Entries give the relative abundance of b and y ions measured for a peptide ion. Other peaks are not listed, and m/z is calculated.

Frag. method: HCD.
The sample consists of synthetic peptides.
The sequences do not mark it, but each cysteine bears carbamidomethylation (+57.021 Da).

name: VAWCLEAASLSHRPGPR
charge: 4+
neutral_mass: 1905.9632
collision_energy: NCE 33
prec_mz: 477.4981
productMz: [171.1128, 175.1190, 272.1717, 336.1895, 357.1921, 360.2066, 403.7226, 426.2459, 460.2647, 503.7807, 517.2228, 539.2993, 574.8178, 639.3391, 695.8811, 759.3494, 775.8964]
relInt: [164, 80, 17, 62, 77, 116, 228, 219, 189, 685, 115, 629, 1000, 620, 478, 33, 551]
assignment: ["b2", "y1", "y2", "y9+++", "b3", "y6++", "y7++", "y4", "y8++", "y9++", "b4", "y10++", "y11++", "y12++", "y13++", "b6", "y14++"]

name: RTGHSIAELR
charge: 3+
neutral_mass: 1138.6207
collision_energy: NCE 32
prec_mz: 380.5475
productMz: [158.0924, 175.1190, 226.6219, 258.1561, 270.1379, 288.2030, 301.1870, 315.1775, 326.6799, 362.1985, 413.2325, 417.2456, 426.7198, 441.7432, 452.2365, 483.2618, 488.2827, 539.2685, 601.3668, 652.3525, 688.3988, 723.3896, 825.4577, 852.4323, 882.4792, 965.5163, 983.5269]
relInt: [95, 302, 714, 23, 443, 731, 4, 554, 38, 38, 10, 179, 14, 2, 383, 14, 1000, 203, 262, 9, 253, 5, 2, 6, 1, 2, 2]
assignment: ["b3++", "y1", "b4++", "b2", "b5++", "y2", "y5++", "b3", "b6++", "b7++", "y7++", "y3", "b8++", "y8++", "b4", "b9++", "y4", "b5", "y5", "b6", "y6", "b7", "y7", "b8", "y8", "b9", "y9"]

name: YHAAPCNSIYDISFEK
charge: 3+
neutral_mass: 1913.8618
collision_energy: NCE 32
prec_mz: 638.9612
productMz: [147.1128, 270.6319, 276.1554, 301.1295, 350.6472, 372.1666, 407.6687, 423.2238, 443.2037, 451.1847, 510.2558, 540.2565, 623.3399, 700.2872, 736.8400, 738.3668, 814.3301, 901.4302, 1014.5142, 1101.5463, 1215.5892, 1292.5365]
relInt: [80, 37, 89, 264, 35, 160, 70, 161, 421, 206, 273, 64, 278, 182, 9, 330, 97, 1000, 171, 62, 28, 9]
assignment: ["y1", "b5++", "y2", "b2", "b6++", "b3", "b7++", "y3", "b4", "b8++", "y4", "b5", "y5", "b6", "y12++", "y6", "b7", "y7", "y8", "y9", "y10", "b11"]

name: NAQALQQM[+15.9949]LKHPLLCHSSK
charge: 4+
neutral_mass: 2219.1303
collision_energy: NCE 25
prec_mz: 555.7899
productMz: [147.1128, 186.0873, 314.1459, 471.2473, 574.9641, 612.6588, 636.3378, 640.3324, 679.0240, 702.7031, 731.3505, 733.8840, 797.9133, 861.9426, 918.4846]
relInt: [140, 286, 223, 339, 96, 149, 895, 65, 1000, 90, 72, 60, 59, 108, 70]
assignment: ["y1", "b2", "b3", "y8++", "y14+++", "y15+++", "y16+++", "b11++", "y17+++", "y18+++", "y6", "y12++", "y13++", "y14++", "y15++"]

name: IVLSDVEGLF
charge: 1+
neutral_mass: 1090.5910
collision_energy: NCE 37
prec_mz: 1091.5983
productMz: [166.0863, 213.1598, 279.1703, 326.2438, 336.1918, 413.2758, 528.3028, 627.3712, 813.4352]
relInt: [52, 1000, 33, 136, 8, 31, 121, 13, 5]
assignment: ["y1", "b2", "y2", "b3", "y3", "b4", "b5", "b6", "b8"]

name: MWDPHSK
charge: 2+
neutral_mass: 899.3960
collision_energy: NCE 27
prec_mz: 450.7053
productMz: [147.1128, 234.1448, 318.1271, 371.2037, 385.1850, 433.1540, 468.2565, 583.2834, 667.2657, 754.2977, 769.3628]
relInt: [67, 106, 168, 174, 45, 93, 1000, 361, 12, 7, 486]
assignment: ["y1", "y2", "b2", "y3", "y6++", "b3", "y4", "y5", "b5", "b6", "y6"]

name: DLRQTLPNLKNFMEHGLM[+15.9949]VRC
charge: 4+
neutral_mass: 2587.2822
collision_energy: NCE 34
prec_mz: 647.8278
productMz: [179.0485, 229.1183, 307.6665, 335.1496, 364.2085, 385.2194, 434.2180, 444.7126, 513.2780, 526.2984, 581.2534, 588.9496, 590.3458, 613.3174, 614.3256, 621.3005, 632.3246, 647.3673, 694.3375, 705.3098, 720.9016, 727.4097, 735.3640, 751.3589, 769.3572, 825.8993, 850.9431, 882.9208, 888.4178, 931.4471, 938.5054, 1051.5895]
relInt: [1000, 69, 72, 23, 18, 30, 45, 104, 40, 29, 47, 19, 13, 51, 242, 139, 245, 241, 46, 134, 28, 293, 28, 164, 92, 33, 49, 21, 50, 75, 93, 53]
assignment: ["y1", "b2", "b5++", "y2", "b6++", "b3", "y3", "y7++", "b4", "b9++", "y4", "y14+++", "b10++", "b15+++", "b5", "y15+++", "b16+++", "b11++", "y5", "y11++", "b12++", "b6", "y18+++", "y6", "y12++", "y13++", "b14++", "y14++", "y7", "y15++", "b8", "b9"]

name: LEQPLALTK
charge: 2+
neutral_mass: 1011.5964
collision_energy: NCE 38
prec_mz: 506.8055
productMz: [147.1128, 243.1339, 248.1605, 321.7129, 361.2445, 371.1925, 432.2816, 545.3657, 642.4185, 652.3665, 770.4771, 899.5197]
relInt: [476, 475, 322, 76, 307, 58, 461, 149, 1000, 52, 64, 63]
assignment: ["y1", "b2", "y2", "y6++", "y3", "b3", "y4", "y5", "y6", "b6", "y7", "y8"]

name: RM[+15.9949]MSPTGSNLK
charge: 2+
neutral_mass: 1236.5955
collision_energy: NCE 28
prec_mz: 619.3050
productMz: [147.1128, 260.1969, 304.1438, 360.6620, 374.2398, 389.1727, 432.6888, 435.1843, 461.2718, 489.7102, 518.2933, 522.2163, 546.2523, 716.3937, 720.3168, 777.3382, 803.4258, 864.3702, 934.4662, 978.4131, 1081.5016, 1091.4972]
relInt: [618, 382, 24, 32, 161, 48, 87, 62, 58, 146, 116, 242, 313, 160, 250, 189, 53, 308, 57, 1000, 70, 517]
assignment: ["y1", "y2", "b2", "b6++", "y3", "b7++", "b8++", "b3", "y4", "b9++", "y5", "b4", "b10++", "y7", "b6", "b7", "y8", "b8", "y9", "b9", "y10", "b10"]

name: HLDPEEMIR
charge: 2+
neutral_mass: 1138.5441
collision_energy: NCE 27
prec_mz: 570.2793
productMz: [175.1190, 251.1503, 288.2030, 366.1772, 387.6944, 419.2435, 426.6815, 445.2078, 463.2299, 501.7499, 548.2861, 592.2725, 677.3287, 721.3151, 774.3815, 852.3557, 889.4084, 965.4397, 1002.4924]
relInt: [62, 849, 7, 462, 32, 42, 3, 7, 3, 6, 54, 23, 10, 31, 1000, 31, 906, 24, 316]
assignment: ["y1", "b2", "y2", "b3", "y6++", "y3", "b7++", "y7++", "b4", "y8++", "y4", "b5", "y5", "b6", "y6", "b7", "y7", "b8", "y8"]

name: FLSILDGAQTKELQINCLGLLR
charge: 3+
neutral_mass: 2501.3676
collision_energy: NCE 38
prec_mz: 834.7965
productMz: [175.1190, 261.1598, 288.2030, 348.1918, 401.2871, 458.3085, 461.2758, 571.3926, 728.9189, 731.4233, 746.4083, 779.4427, 845.4662, 907.5013, 958.5502, 965.0148, 966.4984, 1021.5568, 1086.6088, 1121.6149, 1199.6929, 1328.7355, 1456.8304, 1557.8782, 1685.9366]
relInt: [508, 1000, 124, 515, 114, 440, 41, 213, 91, 259, 28, 96, 757, 114, 556, 87, 38, 88, 544, 64, 501, 563, 246, 257, 42]
assignment: ["y1", "b2", "y2", "b3", "y3", "y4", "b4", "y5", "y12++", "y6", "b7", "y13++", "y7", "y16++", "y8", "y17++", "b17++", "y18++", "y9", "y20++", "y10", "y11", "y12", "y13", "y14"]

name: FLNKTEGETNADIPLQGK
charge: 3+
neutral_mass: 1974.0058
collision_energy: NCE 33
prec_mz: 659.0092
productMz: [147.1128, 204.1343, 261.1598, 271.6685, 332.1928, 367.1976, 375.2027, 445.2769, 503.2976, 510.7535, 542.3297, 603.2935, 655.4138, 660.8069, 733.3879, 765.8754, 770.4407, 790.4094, 841.4778, 857.9340, 919.4520, 955.5208, 1020.4996, 1320.6067]
relInt: [82, 128, 150, 55, 161, 22, 50, 60, 24, 32, 1000, 54, 177, 30, 59, 43, 253, 29, 141, 51, 139, 48, 38, 38]
assignment: ["y1", "y2", "b2", "y5++", "y3", "b6++", "b3", "y4", "b4", "b9++", "y5", "b11++", "y6", "b12++", "b6", "b14++", "y7", "b7", "y8", "y16++", "b8", "y9", "b9", "b12"]

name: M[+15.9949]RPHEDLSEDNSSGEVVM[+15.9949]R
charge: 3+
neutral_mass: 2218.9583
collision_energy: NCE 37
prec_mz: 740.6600
productMz: [175.1190, 269.6314, 304.1438, 322.1544, 334.1527, 391.6661, 421.2228, 448.2082, 491.7242, 520.2912, 538.2555, 556.2455, 613.7590, 667.2980, 670.7804, 706.3552, 782.3250, 793.3873, 880.4193, 895.4091, 982.4411, 1226.5106]
relInt: [181, 151, 111, 47, 143, 1000, 75, 149, 77, 104, 215, 37, 136, 86, 61, 148, 289, 111, 115, 144, 44, 40]
assignment: ["y1", "b4++", "b2", "y2", "b5++", "b6++", "y3", "b7++", "b8++", "y4", "b4", "b9++", "b10++", "b5", "b11++", "y6", "b6", "y7", "y8", "b7", "b8", "b10"]